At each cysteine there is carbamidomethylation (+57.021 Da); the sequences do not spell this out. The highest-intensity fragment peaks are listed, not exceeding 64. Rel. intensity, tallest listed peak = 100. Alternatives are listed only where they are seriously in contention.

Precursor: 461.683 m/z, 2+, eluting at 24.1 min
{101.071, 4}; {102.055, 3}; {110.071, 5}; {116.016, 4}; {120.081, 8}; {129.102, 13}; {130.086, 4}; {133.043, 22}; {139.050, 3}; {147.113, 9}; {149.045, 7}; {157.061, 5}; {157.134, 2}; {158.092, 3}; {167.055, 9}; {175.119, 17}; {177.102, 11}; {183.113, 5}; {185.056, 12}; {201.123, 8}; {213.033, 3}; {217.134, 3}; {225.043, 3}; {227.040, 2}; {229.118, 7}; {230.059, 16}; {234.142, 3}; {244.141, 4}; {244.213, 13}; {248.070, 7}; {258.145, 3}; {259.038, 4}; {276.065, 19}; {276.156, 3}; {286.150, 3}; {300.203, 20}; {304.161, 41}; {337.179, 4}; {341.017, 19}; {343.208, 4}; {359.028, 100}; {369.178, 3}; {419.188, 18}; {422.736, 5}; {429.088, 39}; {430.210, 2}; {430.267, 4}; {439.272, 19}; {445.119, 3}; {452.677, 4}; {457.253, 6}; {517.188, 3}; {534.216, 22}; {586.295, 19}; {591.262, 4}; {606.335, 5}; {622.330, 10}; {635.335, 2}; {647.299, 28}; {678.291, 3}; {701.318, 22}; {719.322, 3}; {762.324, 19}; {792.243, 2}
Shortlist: {"CDLDDER": "99%"}
Theoretical neutral mass: 921.3498 Da
Bond coverage: 6 of 6
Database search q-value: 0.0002
Organism: Entamoeba histolytica
Measured neutral mass: 921.351 Da
Order not fixed by the main ion series: none
Assignments: 175.119 [y1], 304.161 [y2], 419.188 [y3], 534.216 [y4], 647.299 [y5], 762.324 [y6], 276.065 [b2], 158.092 [y1-17], 286.150 [y2-18], 517.188 [y4-17], 133.043 [a1], 248.070 [a2], 452.677 [parent-18^2], 102.055 [E immonium]

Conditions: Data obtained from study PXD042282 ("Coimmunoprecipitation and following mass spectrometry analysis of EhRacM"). The sample under study is from Entamoeba histolytica HM-1:IMSS. Experimental condition: strain: HM-1:IMSS; material: trophozoites; genotype: HA-EhRacM overexpression; treatment: DSP crosslinking; medium: BIS medium; extract: anti-HA co-immunoprecipitation eluate. Proteolysis was carried out with trypsin. Instrument | Orbitrap Fusion Lumos.